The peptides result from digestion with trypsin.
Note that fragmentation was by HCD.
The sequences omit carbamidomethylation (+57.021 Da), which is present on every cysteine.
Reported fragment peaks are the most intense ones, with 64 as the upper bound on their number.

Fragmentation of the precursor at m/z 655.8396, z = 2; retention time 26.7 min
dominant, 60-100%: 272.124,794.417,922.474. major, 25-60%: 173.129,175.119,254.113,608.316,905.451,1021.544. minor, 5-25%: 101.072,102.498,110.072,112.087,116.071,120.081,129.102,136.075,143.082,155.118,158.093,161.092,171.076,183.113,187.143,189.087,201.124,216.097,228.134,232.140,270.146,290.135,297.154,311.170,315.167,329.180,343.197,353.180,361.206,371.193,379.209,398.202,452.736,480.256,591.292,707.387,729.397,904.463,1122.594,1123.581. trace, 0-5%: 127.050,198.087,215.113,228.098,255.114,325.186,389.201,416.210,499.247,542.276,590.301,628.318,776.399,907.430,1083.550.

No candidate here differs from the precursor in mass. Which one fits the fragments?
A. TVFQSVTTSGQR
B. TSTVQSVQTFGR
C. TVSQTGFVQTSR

The peptide is TSTVQSVQTFGR (B). A count of matched b and y ions gives 2 for A, 13 for B and 4 for C.

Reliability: 99%
Ion assignments:
y8: 922.474
y7: 794.417
b3-H2O: 272.124
y5: 608.316
internal TV-CO: 173.129
y9: 1021.544
y1: 175.119
y8-NH3: 905.451
y4: 480.256
y6: 707.387
b4-H2O: 371.193
b2-H2O: 171.076
b2: 189.087
b3: 290.135
imm(Q): 101.072
internal TV: 201.124
a2: 161.092
internal VQ: 228.134
y2: 232.140
y3: 379.209
y8-H2O²⁺: 452.736
y10: 1122.594
y8-H2O: 904.463
internal TV-H2O: 183.113
imm(F): 120.081
y5-NH3: 591.292
y1-NH3: 158.093
internal VQS: 315.167
imm(R-NH3): 112.087
a4: 361.206
internal QS: 216.097
internal TVQ: 329.180
internal TVQ-H2O: 311.170
internal VQS-H2O: 297.154
y5-H2O: 590.301
internal QS-H2O: 198.087
y7-H2O: 776.399
b4: 389.201
y2-NH3: 215.113
b5-H2O: 499.247